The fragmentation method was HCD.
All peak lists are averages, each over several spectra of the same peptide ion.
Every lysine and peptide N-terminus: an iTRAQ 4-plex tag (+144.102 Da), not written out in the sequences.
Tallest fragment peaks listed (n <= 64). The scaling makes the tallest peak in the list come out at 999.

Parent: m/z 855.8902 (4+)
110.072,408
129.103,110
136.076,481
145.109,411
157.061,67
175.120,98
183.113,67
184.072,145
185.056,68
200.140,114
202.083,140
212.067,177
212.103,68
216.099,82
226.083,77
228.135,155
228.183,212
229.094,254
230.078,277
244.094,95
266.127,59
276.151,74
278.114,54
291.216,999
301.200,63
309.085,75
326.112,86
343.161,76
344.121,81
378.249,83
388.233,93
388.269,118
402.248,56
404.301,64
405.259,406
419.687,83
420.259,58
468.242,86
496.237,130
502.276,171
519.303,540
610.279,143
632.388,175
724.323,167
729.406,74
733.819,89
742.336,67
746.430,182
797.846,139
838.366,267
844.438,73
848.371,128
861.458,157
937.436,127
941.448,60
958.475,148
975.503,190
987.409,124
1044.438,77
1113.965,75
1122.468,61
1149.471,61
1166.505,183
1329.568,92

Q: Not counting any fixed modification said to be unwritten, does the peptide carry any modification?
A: Modifications to report: none.

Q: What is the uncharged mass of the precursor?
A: M = (m/z − 1.00728) × 4 = 3419.532 Da.

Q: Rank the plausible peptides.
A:
1. MGYNNNVNDYHQTYDNSSALNDNLNNK (99%)

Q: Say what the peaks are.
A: 291.22 (y1), 519.30 (y3), 136.08 (immonium Y), 145.11 (intact tag), 110.07 (immonium H), 405.26 (y2), 230.08 (internal ND), 838.37 (b6), 229.09 (internal NN), 975.50 (y7), 1166.51 (b9), 746.43 (y5), 632.39 (y4), 502.28 (y3-NH3), 724.32 (b5), 861.46 (y6), 228.14 (internal LN), 958.48 (y7-NH3), 184.07 (internal NS-H2O), 610.28 (b4), 202.08 (internal NS), 797.85 (b12++), 496.24 (b3), 848.37 (b13++), 937.44 (b7), 987.41 (b15++), 200.14 (internal LN-CO), 388.23 (y2-NH3), 1329.57 (b10), 733.82 (b11++), 468.24 (a3), 344.12 (internal NDN), 1044.44 (b16++), 343.16 (internal LND), 729.41 (y5-NH3), 276.15 (b1), 844.44 (y6-NH3), 1122.47 (b18-H2O++), 1149.47 (b9-NH3), 266.13 (internal HQ), 278.11 (internal YN)

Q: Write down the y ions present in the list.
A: y1, y2, y3, y4, y5, y6 and y7.

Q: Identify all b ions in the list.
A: b1, b3, b4, b5, b6, b7, b9, b10, b11, b12, b13, b15 and b16.

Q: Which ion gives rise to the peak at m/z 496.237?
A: The peak at m/z 496.237 belongs to b3, i.e. the first 3 residues (MGY), charge 1+.